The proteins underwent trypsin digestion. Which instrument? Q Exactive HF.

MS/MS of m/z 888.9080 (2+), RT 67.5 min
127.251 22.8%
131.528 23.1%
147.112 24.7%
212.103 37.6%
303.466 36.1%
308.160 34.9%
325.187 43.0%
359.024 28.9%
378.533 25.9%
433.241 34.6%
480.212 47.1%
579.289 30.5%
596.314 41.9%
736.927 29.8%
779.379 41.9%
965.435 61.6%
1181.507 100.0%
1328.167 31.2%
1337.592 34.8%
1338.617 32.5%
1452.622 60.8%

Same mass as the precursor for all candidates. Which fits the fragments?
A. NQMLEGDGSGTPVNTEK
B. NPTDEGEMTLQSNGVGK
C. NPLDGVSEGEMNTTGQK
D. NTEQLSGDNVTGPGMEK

Final answer: C, NPLDGVSEGEMNTTGQK. Ion matches (b and y): 1 for A, 2 for B, 9 for C and 1 for D.

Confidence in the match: 0.99
Labelled peaks:
- 147.11: y1
- 212.10: b2
- 308.16: b3-NH3
- 325.19: b3
- 433.24: y4
- 480.21: b5-NH3
- 779.38: y7
- 965.44: y9
- 1181.51: y11
- 1337.59: y13
- 1452.62: y14